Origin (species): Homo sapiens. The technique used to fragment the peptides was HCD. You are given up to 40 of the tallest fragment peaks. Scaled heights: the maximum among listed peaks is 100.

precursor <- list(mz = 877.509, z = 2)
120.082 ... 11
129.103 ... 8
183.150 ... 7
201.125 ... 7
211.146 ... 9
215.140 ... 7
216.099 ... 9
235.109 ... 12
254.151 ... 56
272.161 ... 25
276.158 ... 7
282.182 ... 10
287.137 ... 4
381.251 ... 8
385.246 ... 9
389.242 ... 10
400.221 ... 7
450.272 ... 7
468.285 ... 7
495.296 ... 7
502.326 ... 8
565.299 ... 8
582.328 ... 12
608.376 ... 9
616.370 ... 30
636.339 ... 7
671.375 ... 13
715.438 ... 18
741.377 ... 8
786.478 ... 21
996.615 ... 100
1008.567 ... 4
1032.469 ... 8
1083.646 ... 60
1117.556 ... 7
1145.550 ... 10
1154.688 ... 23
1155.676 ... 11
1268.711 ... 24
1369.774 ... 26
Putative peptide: ASILTNASPLAVNLLEK - 99%
Formula: C78H136N20O25 | Theoretical neutral mass: 1752.9985 Da | Bonds covered: 11 of 16 | Source protein: Mitogen-activated protein kinase 12 (MAPK12, P53778) | Position in protein: 274-290 | Species: Homo sapiens | Precursor neutral mass: 1753.003 Da | Order not shown by the fragments: A1-I3, T5-N6, P9-L10, E16-K17
Interpreted peaks: y9 996.615, y10 1083.646, b3-H2O 254.151, y5 616.370, y13 1369.774, b3 272.161, y11 1154.688, y7 786.478, y6 715.438, b7 671.375, b6-H2O 582.328, y3 389.242, internal PLA 282.182, internal TN 216.099, internal PLAVNL 608.376, b4 385.246, internal PL 211.146, y1-H2O 129.103, y4 502.326, internal PLAV 381.251, b8-NH3 741.377, internal LTNA 400.221, b5-H2O 468.285, internal LT 215.140, internal PLAVN 495.296, internal PL-CO 183.150, y2 276.158, internal SI 201.125, internal TNA 287.137